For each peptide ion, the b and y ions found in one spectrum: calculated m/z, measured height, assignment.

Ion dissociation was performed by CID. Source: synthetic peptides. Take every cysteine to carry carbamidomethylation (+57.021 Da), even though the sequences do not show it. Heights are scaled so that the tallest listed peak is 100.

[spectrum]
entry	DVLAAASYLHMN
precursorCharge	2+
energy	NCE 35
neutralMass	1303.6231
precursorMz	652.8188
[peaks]
215.103 (15) b2
264.101 (20) y2
328.187 (31) b3
399.224 (46) b4
401.160 (76) y3
418.192 (1) y7++
470.261 (60) b5
489.229 (3) y9++
514.244 (81) y4
521.272 (15) b10++
541.298 (75) b6
545.771 (32) y10++
586.792 (15) b11++
595.305 (13) y11++
628.330 (73) b7
677.308 (72) y5
764.340 (97) y6
791.393 (36) b8
835.377 (100) y7
904.477 (89) b9
906.414 (77) y8
977.451 (43) y9
1041.536 (69) b10
1090.535 (13) y10
1172.577 (26) b11
1189.603 (1) y11

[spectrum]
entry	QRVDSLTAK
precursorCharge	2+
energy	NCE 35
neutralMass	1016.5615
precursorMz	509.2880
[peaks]
147.113 (8) y1
218.150 (29) y2
250.135 (1) b4++
285.167 (8) b2
293.651 (1) b5++
319.198 (28) y3
350.193 (3) b6++
367.208 (1) y7++
384.235 (4) b3
400.717 (11) b7++
432.282 (5) y4
445.259 (4) y8++
499.262 (100) b4
519.314 (72) y5
586.294 (11) b5
634.341 (10) y6
699.378 (38) b6
733.409 (20) y7
800.426 (51) b7
871.463 (100) b8
889.510 (20) y8

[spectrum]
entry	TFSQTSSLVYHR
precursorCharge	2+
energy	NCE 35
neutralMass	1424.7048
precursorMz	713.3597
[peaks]
249.123 (8) b2
312.178 (20) y2
336.155 (3) b3
431.233 (1) y7++
464.214 (6) b4
475.241 (91) y3
481.756 (7) y8++
545.786 (9) y9++
565.262 (9) b5
574.310 (52) y4
589.302 (100) y10++
626.304 (2) b11++
652.294 (3) b6
662.836 (11) y11++
687.394 (27) y5
739.326 (1) b7
774.426 (30) y6
852.410 (5) b8
861.458 (70) y7
951.478 (7) b9
962.505 (67) y8
1090.564 (12) y9
1114.542 (3) b10
1177.596 (36) y10
1251.600 (16) b11
1324.664 (1) y11

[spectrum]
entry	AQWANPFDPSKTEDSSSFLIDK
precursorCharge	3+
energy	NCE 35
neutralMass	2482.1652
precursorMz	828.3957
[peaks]
262.140 (1) y2
318.192 (1) y5++
375.224 (2) y3
386.182 (4) b3
405.224 (1) y7++
448.740 (1) y8++
457.219 (6) b4
488.308 (1) y4
506.253 (1) y9++
571.262 (7) b5
621.298 (1) y11++
635.376 (2) y5
668.315 (2) b6
672.323 (5) b12++
685.346 (4) y12++
722.408 (7) y6
728.862 (3) y13++
736.844 (8) b13++
777.388 (17) y14++
794.357 (6) b14++
809.440 (7) y7
815.383 (2) b7
837.873 (1) b15++
881.389 (1) b16++
896.472 (8) y8
908.436 (4) y16++
930.410 (6) b8
956.962 (57) y17++
998.440 (4) b18++
1011.499 (12) y9
1013.984 (22) y18++
1027.463 (1) b9
1049.502 (33) y19++
1054.982 (3) b19++
1111.524 (6) b20++
1114.495 (1) b10
1140.542 (3) y10
1142.542 (100) y20++
1169.037 (2) b21++
1206.571 (1) y21++
1241.590 (3) y11
1242.590 (3) b11
1343.638 (1) b12
1456.717 (1) y13
1472.680 (1) b13
1553.769 (1) y14
1587.707 (1) b14
1668.796 (1) y15
1815.865 (1) y16
1995.872 (1) b18

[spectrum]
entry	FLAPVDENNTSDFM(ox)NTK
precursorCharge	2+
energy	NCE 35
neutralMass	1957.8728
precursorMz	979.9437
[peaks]
332.197 (1) b3
362.203 (2) y3
429.250 (1) b4
480.211 (1) y8++
509.239 (3) y4
528.318 (2) b5
594.253 (1) y10++
643.345 (3) b6
656.307 (8) y5
716.288 (1) y12++
765.822 (1) y13++
771.334 (5) y6
772.388 (2) b7
814.349 (100) y14++
849.867 (42) y15++
858.366 (6) y7
886.430 (2) b8
906.409 (1) y16++
959.414 (4) y8
1000.473 (1) b9
1073.457 (4) y9
1101.521 (1) b10
1187.500 (6) y10
1188.553 (3) b11
1303.580 (3) b12
1316.542 (6) y11
1431.569 (7) y12
1450.649 (2) b13
1530.638 (1) y13
1597.684 (1) b14
1627.690 (7) y14
1698.728 (1) y15
1711.727 (1) b15
1812.775 (1) b16

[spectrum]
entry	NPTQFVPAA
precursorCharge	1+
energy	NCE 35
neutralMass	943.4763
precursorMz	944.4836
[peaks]
313.151 (1) b3
357.213 (1) y4
441.209 (2) b4
504.282 (1) y5
588.278 (7) b5
632.340 (1) y6
687.346 (100) b6
733.388 (1) y7
784.399 (2) b7
830.441 (1) y8
855.436 (8) b8